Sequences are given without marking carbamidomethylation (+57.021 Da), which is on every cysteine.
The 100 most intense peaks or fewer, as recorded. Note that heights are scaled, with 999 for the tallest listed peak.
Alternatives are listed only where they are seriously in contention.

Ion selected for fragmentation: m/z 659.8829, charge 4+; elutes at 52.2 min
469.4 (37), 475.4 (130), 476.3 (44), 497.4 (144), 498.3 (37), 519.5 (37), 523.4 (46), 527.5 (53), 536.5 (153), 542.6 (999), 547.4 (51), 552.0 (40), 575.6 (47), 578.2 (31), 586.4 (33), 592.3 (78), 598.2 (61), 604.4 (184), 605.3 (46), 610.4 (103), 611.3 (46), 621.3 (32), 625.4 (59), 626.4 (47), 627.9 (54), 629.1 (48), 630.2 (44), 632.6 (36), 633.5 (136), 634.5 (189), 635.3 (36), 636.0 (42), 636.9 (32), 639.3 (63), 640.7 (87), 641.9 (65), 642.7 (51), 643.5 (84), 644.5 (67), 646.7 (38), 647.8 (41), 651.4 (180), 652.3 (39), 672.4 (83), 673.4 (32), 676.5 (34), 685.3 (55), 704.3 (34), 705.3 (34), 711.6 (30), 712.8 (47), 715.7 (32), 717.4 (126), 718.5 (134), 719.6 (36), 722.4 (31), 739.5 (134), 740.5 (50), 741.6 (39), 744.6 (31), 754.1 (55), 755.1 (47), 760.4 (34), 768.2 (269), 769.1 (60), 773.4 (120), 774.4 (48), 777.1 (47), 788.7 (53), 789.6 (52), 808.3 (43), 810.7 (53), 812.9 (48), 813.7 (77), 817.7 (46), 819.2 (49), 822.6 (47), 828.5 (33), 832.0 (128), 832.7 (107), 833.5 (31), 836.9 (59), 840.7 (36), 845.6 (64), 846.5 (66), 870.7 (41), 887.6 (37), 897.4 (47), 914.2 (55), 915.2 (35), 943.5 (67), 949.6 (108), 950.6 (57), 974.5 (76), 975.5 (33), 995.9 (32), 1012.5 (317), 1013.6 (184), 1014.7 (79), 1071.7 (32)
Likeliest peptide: RLGAVIEASDVRPAVKEQIESLGAK
Certainty: 0.99
Close rivals: none found
Calculated mass: 2635.4657 Da | Cleavages seen: 12 of 24
Fragment matches: 475.4 y5, 476.3 y5 M+1, 497.4 b5, 498.3 b5 M+1, 542.6 y15+++, 604.4 y6, 605.3 y6 M+1, 610.4 b6, 611.3 b6 M+1, 633.5 y18+++, 634.5 b12++, 640.7 b18+++, 717.4 y7, 718.5 b14++, 739.5 b7, 740.5 b7 M+1, 768.2 b15++, 832.0 b16++, 845.6 y8, 949.6 y18++, 974.5 y9, 975.5 y9 M+1, 1012.5 b10, 1013.6 b10 M+1

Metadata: Conditions of this sample: organism: Azotobacter chroococcum; strain: NCIMB 8003; material: cells. enzyme=trypsin. These are CID spectra acquired on Orbitrap Fusion. Low-resolution MS/MS; allow 0.5 m/z on fragment masses.